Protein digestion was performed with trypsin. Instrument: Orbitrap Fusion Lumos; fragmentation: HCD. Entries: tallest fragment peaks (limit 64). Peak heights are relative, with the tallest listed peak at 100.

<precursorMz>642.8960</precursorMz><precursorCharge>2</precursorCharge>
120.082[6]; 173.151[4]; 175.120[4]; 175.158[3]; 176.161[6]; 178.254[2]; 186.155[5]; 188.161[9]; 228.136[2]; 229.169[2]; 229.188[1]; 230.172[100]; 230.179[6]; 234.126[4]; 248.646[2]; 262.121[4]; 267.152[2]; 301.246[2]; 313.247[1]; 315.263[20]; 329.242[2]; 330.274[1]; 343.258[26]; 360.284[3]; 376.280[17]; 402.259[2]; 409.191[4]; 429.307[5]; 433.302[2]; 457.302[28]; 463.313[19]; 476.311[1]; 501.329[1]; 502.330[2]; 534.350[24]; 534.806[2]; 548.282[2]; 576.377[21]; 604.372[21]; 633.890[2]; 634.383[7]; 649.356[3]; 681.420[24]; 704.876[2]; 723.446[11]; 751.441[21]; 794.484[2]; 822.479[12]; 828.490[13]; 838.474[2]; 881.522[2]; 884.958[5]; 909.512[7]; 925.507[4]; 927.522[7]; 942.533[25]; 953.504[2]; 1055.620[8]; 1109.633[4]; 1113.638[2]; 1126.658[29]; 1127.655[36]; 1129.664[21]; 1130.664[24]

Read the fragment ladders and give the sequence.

Taking the precursor at m/z 642.8960 with its charge of 2+, we get a neutral mass of 1283.777 Da.

y series (read from the C-terminus; start 19.018, water plus a proton):
y1 376.280: +357.262 = K(+229.16)
y2 463.313: +87.033 = S
y3 534.350: +71.037 = A
y4 681.420: +147.070 = F
y5 828.490: +147.070 = F
y6 942.533: +114.043 = N
The gap from the last y ion to the whole peptide (MH+) is 342.25, which corresponds to L/I with the terminal +229.16

b ladder (N-terminus first), start = proton (1.007):
b1 343.258: +342.251 = L/I with the terminal +229.16
b2 457.302: +114.044 = N
b3 604.372: +147.070 = F
b4 751.441: +147.069 = F
b5 822.479: +71.038 = A
b6 909.512: +87.033 = S
How far from the last b ion to MH+ minus water? 357.26 = K(+229.16)

Answer: the peptide is [+229.1629]-LNFFASK[+229.1629], with calculated mass 1283.764 Da. Telling L from I takes more than these masses.

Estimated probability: 99%
Peaks accounted for: 120.08 = immonium F, 230.17 = cleaved tag, 234.13 = NF-CO internal, 262.12 = NF internal, 315.26 = a1, 343.26 = b1, 376.28 = y1, 409.19 = NFF internal, 429.31 = a2, 457.30 = b2, 463.31 = y2, 534.35 = y3, 576.38 = a3, 604.37 = b3, 633.89 = precursor-H2O^2, 634.38 = precursor-NH3^2, 681.42 = y4, 723.45 = a4, 751.44 = b4, 794.48 = a5, 822.48 = b5, 828.49 = y5, 881.52 = a6, 909.51 = b6, 925.51 = y6-NH3, 942.53 = y6